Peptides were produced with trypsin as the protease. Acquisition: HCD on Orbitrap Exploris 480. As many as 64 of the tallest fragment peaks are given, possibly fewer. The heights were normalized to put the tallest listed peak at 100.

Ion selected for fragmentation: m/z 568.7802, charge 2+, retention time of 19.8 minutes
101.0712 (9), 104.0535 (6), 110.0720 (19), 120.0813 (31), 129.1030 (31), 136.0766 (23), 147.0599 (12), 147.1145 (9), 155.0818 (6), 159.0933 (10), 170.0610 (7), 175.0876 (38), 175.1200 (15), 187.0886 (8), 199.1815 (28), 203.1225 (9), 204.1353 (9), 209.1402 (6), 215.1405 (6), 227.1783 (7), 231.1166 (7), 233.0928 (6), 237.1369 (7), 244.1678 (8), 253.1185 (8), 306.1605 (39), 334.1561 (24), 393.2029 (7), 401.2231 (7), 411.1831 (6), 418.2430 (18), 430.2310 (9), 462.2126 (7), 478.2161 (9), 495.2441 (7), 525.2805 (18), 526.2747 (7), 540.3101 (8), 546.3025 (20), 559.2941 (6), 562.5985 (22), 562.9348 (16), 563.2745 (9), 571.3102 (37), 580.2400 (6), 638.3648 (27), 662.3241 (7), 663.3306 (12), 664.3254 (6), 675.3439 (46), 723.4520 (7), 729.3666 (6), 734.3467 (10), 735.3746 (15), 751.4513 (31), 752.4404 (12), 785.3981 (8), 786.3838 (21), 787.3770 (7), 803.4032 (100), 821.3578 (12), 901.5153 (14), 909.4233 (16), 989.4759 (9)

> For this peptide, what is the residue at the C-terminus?
Arginine [R].

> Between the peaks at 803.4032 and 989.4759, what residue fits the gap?
Here the gap is 186.0727, a match for tryptophan (W) with its residue mass of 186.0793.

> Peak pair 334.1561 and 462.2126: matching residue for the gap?
The peaks are 128.0565 apart, matching glutamine (Q) with residue mass 128.0586.

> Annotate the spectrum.
y(1) +R at 175.1200; y(4) +GVS at 418.2430; y(5) +Q at 546.3025; y(6) +E at 675.3439; y(7) +Q at 803.4032; y(8) +W at 989.4759; y(8)++ at 495.2441; b(2) +FW at 334.1561; b(3) +Q at 462.2126; y(7)-H2O at 785.3981; y(7)-NH3 at 786.3838; y(7)-H2O++ at 393.2029; a(2) at 306.1605; imm(Q) at 101.0712; imm(F) at 120.0813; imm(W) at 159.0933

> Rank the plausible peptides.
1. FWQEQGVSR (99%)

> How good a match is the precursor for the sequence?
The computed m/z is 568.7778; the error is therefore +4.2 ppm.

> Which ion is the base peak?
m/z 803.4032 = y(7); the last 7 residues (QEQGVSR), charge 1+.